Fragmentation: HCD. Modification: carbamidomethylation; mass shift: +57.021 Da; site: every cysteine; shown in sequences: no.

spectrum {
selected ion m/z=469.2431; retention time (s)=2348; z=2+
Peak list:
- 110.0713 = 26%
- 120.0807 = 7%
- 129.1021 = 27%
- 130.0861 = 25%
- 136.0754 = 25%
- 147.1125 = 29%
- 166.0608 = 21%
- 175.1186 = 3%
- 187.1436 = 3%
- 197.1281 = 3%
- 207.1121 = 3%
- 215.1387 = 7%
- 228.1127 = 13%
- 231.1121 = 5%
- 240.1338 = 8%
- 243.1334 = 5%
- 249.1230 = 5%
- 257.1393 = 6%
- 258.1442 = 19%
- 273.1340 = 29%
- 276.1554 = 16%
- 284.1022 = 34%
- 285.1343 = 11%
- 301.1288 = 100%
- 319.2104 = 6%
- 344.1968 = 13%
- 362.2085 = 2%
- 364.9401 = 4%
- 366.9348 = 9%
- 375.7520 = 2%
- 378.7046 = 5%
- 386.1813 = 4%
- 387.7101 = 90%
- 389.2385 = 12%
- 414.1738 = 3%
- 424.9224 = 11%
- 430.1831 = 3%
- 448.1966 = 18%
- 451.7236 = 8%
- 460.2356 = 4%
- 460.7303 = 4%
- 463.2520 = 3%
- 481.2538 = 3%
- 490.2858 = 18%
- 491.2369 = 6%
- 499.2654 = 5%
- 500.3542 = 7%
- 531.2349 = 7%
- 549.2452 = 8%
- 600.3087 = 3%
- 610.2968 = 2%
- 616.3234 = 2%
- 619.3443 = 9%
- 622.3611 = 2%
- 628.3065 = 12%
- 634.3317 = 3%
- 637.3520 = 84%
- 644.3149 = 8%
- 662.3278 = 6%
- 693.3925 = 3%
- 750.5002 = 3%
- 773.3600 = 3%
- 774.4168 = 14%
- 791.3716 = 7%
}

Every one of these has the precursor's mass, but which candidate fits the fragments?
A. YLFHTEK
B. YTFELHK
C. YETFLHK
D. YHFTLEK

Candidate D.

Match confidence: 99%
Ion assignments:
- b2, 301.1288
- y6++, 387.7101
- y5, 637.3520
- y1, 147.1125
- a2, 273.1340
- y1-H2O, 129.1021
- Imm-H, 110.0713
- y1-NH3, 130.0861
- Imm-Y, 136.0754
- y2-H2O, 258.1442
- b3, 448.1966
- y4, 490.2858
- y2, 276.1554
- y6, 774.4168
- internal FTL-H2O, 344.1968
- y3, 389.2385
- internal HF, 285.1343
- y5-H2O, 619.3443
- b4, 549.2452
- b5-H2O, 644.3149
- b4-H2O, 531.2349
- Imm-F, 120.0807
- internal TL, 215.1387
- b6, 791.3716
- b5, 662.3278
- internal HF-CO, 257.1393
- internal LE, 243.1334
- internal FT, 249.1230
- y6-H2O++, 378.7046
- internal HFTL, 499.2654
- internal FT-H2O, 231.1121
- p-NH3++, 460.7303
- p-H2O++, 460.2356
- internal HFT, 386.1813
- internal TL-CO, 187.1436
- a5, 634.3317
- b6-H2O, 773.3600
- internal TL-H2O, 197.1281
- b3-H2O, 430.1831
- internal FTL, 362.2085